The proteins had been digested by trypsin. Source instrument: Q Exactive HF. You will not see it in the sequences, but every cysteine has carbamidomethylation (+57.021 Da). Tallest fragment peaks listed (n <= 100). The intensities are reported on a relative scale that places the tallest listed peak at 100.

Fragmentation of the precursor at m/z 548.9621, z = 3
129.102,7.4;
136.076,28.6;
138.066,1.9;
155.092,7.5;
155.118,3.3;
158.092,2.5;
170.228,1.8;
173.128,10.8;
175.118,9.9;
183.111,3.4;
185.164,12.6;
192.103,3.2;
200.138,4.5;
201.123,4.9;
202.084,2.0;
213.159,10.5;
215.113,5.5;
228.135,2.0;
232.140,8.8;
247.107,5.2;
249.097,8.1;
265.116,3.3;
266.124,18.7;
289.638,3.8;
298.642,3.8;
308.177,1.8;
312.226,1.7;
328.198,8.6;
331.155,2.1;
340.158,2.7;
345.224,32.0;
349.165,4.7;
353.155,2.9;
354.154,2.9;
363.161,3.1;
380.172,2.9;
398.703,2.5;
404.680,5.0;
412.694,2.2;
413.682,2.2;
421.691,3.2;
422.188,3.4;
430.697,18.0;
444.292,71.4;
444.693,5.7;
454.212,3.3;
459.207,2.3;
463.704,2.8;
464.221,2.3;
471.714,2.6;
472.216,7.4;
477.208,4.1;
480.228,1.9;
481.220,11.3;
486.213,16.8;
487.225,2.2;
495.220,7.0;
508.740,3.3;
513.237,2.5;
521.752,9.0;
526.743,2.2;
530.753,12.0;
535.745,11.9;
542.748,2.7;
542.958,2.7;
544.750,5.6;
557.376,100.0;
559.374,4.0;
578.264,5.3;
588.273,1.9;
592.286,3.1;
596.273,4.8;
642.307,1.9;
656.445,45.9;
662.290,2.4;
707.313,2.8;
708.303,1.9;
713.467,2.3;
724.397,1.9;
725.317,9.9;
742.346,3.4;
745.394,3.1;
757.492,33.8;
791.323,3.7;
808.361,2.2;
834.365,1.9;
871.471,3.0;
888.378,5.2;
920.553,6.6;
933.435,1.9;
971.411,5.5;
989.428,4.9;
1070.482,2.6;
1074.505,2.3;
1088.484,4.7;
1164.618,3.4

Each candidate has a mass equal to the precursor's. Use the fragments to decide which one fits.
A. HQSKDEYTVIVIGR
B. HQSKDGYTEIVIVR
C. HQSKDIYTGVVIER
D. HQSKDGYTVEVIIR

A, peptide HQSKDEYTVIVIGR. b and y ions matched to peaks: 21 for A, 7 for B, 6 for C and 8 for D.

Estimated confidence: 0.99
Ions assigned:
136.08 → imm Y
158.09 → y1-NH3
173.13 → TV-CO internal
175.12 → y1
183.11 → TV-H2O internal
185.16 → VI-CO internal
201.12 → TV internal
213.16 → VI internal
215.11 → y2-NH3
232.14 → y2
247.11 → YT-H2O internal
249.10 → b2-NH3
265.12 → YT internal
266.12 → b2
289.64 → b5-H2O 2+
298.64 → b5 2+
312.23 → VIV internal
328.20 → y3-NH3
345.22 → y3
353.16 → b3
354.15 → b6-H2O 2+
363.16 → b6 2+
444.29 → y4
444.69 → b7 2+
464.22 → b4-NH3
486.21 → b8-H2O 2+
495.22 → b8 2+
535.75 → b9-H2O 2+
542.96 → precursor-H2O 3+
544.75 → b9 2+
557.38 → y5
578.26 → b5-H2O
592.29 → b10-H2O 2+
596.27 → b5
642.31 → b11-NH3 2+
656.45 → y6
707.31 → b6-H2O
708.30 → b6-NH3
725.32 → b6
745.39 → y13-H2O 2+
757.49 → y7
888.38 → b7
920.55 → y8
971.41 → b8-H2O
989.43 → b8
1070.48 → b9-H2O
1088.48 → b9
1164.62 → y10